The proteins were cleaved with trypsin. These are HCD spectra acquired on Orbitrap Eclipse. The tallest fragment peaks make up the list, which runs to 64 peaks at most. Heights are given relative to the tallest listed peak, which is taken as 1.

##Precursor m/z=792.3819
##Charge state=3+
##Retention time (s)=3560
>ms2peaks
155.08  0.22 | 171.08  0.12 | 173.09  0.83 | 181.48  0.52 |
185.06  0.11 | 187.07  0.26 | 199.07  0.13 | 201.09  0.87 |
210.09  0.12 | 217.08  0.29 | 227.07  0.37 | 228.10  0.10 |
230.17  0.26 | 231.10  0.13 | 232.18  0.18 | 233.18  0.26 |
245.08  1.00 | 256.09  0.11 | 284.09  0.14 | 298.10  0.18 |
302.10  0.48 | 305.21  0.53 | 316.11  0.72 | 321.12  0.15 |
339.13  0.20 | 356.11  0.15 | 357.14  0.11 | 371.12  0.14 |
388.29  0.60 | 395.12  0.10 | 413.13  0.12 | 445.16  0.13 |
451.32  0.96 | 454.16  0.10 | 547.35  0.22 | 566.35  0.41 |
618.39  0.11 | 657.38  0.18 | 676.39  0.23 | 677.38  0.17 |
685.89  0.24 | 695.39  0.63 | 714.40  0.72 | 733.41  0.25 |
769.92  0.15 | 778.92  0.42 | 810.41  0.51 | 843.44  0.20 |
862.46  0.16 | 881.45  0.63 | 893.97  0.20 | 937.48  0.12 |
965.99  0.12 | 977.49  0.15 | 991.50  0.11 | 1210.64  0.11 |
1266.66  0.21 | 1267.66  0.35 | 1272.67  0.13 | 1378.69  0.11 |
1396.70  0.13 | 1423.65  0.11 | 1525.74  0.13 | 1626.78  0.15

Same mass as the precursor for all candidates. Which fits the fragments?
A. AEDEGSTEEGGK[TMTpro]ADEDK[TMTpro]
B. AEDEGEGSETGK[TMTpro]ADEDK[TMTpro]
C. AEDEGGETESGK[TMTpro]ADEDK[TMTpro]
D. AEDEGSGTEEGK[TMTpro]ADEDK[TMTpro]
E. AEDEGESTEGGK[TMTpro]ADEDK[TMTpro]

Pick A, AEDEGSTEEGGK[TMTpro]ADEDK[TMTpro].

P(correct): 99%
Fragment ions: 173.09 a2; 187.07 EG internal; 201.09 b2; 217.08 ED-CO internal; 227.07 ED-H2O internal; 231.10 TE internal; 245.08 ED internal; 284.09 DEG-H2O internal; 298.10 b3-H2O; 302.10 DEG internal; 305.21 whole tag; 316.11 b3; 445.16 b4; 451.32 y1; 547.35 GGK[TMTpro] internal; 566.35 y2; 618.39 GGK[TMTpro]A internal; 657.38 y6++; 676.39 EGGK[TMTpro] internal; 677.38 y3-H2O; 685.89 y7++; 695.39 y3; 714.40 y8++; 769.92 y9-H2O++; 778.92 y9++; 810.41 y4; 843.44 y10++; 881.45 y5; 893.97 y11++; 937.48 y12++; 965.99 y13++